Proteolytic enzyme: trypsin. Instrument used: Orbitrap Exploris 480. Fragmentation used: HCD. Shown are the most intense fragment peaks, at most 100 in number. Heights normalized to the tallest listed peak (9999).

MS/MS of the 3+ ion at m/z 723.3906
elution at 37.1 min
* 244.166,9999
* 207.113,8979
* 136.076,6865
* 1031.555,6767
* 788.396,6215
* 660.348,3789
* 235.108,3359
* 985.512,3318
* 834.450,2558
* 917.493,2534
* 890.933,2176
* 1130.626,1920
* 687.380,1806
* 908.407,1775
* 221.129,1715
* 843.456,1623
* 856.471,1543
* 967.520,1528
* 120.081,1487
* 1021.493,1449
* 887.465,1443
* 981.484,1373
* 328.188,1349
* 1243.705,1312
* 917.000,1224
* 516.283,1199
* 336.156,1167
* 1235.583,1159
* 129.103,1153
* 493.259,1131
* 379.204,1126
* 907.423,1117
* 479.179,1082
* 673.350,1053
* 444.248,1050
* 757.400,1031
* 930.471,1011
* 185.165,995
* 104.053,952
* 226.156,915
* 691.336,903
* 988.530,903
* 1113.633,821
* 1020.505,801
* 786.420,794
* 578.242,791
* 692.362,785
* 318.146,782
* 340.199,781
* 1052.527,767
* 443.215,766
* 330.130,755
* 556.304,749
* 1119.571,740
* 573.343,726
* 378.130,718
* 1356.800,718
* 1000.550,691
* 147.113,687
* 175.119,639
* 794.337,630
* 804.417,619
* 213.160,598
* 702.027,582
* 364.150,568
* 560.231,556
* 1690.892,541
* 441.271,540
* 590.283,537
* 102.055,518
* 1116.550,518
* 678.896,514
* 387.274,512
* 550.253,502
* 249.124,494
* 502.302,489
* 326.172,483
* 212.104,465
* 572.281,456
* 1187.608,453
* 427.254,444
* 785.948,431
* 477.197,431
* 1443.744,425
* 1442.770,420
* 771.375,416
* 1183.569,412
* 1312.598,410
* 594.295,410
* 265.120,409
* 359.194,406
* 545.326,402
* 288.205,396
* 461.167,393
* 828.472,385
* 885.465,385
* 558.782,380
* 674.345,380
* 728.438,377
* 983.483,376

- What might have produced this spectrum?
  AYTFDDVLLVPNKSFVDPK
Est. probability: 90%

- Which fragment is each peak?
  m/z 244.166: y2
m/z 207.113: a2
m/z 136.076: imm Y
m/z 1031.555: y9
m/z 235.108: b2
m/z 834.450: y15-H2O(2+)
m/z 917.493: y16(2+) iso1
m/z 1130.626: y10
m/z 221.129: int TF-CO
m/z 843.456: y15(2+)
m/z 967.520: y17(2+)
m/z 120.081: imm F
m/z 328.188: int DVL
m/z 1243.705: y11
m/z 917.000: y16(2+)
m/z 516.283: y9(2+)
m/z 336.156: b3
m/z 129.103: y1-H2O
m/z 907.423: b8-H2O
m/z 479.179: int TFDD
m/z 185.165: int VL-CO
m/z 226.156: y2-H2O
m/z 1020.505: b9-H2O
m/z 692.362: y6
m/z 318.146: b3-H2O
m/z 340.199: int PNK
m/z 443.215: int DDVL
m/z 330.130: int DDV
m/z 1119.571: b10-H2O
m/z 378.130: int FDD
m/z 1356.800: y12
m/z 147.113: y1
m/z 794.337: b7-H2O
m/z 213.160: int VL
m/z 364.150: int TFD
m/z 441.271: int DVLL
m/z 678.896: y12(2+)
m/z 249.124: int TF
m/z 212.104: int PN
m/z 785.948: y14(2+)
m/z 477.197: int FDDV
m/z 265.120: int YT
m/z 359.194: y3
m/z 728.438: y13(2+)
Apparently also in the isolation window: RQFLDPVEMAM[Oxidation]FNADVIR, 3+, precursor 723.36. Ions: y1 175.119, y2 288.205, y3 387.274, y4 502.302, b5 660.348, y6 687.380, b6 757.400, b7 856.471, y8 981.484, b8 985.512, y9 1052.527, b9 1116.550, y10 1183.569